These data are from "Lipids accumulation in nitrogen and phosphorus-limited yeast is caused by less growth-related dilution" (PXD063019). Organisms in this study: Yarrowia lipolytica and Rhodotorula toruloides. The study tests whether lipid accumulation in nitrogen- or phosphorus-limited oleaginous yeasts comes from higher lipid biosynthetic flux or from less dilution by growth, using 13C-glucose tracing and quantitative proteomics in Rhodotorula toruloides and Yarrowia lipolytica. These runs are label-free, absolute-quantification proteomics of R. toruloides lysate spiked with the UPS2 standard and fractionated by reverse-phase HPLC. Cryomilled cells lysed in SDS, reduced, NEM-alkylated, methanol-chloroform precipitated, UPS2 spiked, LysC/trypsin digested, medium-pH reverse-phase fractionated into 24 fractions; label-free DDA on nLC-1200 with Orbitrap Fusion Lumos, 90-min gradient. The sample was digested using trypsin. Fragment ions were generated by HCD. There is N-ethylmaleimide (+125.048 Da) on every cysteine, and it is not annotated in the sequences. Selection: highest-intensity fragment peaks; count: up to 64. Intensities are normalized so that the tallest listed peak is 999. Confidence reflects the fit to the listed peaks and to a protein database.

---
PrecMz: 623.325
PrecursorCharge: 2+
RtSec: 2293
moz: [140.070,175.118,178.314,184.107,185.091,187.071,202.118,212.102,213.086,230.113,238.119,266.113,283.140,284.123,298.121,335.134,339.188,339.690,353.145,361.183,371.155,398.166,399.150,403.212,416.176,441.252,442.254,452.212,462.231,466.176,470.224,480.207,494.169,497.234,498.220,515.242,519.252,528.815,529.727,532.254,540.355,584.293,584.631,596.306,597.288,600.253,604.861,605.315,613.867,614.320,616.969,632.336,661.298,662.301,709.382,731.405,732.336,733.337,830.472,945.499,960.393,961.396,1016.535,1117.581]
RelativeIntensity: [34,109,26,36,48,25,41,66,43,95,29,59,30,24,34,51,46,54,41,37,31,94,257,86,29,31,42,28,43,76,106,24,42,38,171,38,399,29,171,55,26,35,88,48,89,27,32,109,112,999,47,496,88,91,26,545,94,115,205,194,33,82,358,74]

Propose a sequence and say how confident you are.
* QTADVVLGTGER: 99%

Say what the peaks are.
175.118 -> y1+ | 361.183 -> y3+ | 462.231 -> y4+ | 519.252 -> y5+ | 632.336 -> y6+ | 731.405 -> y7+ | 830.472 -> y8+ | 945.499 -> y9+ | 1016.535 -> y10+ | 1117.581 -> y11+ | 230.113 -> b2+ | 416.176 -> b4+ | 515.242 -> b5+ | 614.320 -> b6+ | 212.102 -> b2-H2O+ | 213.086 -> b2-NH3+ | 283.140 -> b3-H2O+ | 284.123 -> b3-NH3+ | 398.166 -> b4-H2O+ | 399.150 -> b4-NH3+ | 497.234 -> b5-H2O+ | 498.220 -> b5-NH3+ | 596.306 -> b6-H2O+ | 597.288 -> b6-NH3+ | 709.382 -> b7-H2O+ | 202.118 -> a2+ | 187.071 -> internal-AD

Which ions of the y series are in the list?
y1, y3, y4, y5, y6, y7, y8, y9, y10 and y11.

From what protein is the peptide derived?
FGENESH: predicted gene_11.83 protein (FGENESH: predicted gene_11.83, A0A0K3CR97, Rhodotorula toruloides), residues 383 to 394 (shared; other genes: 2).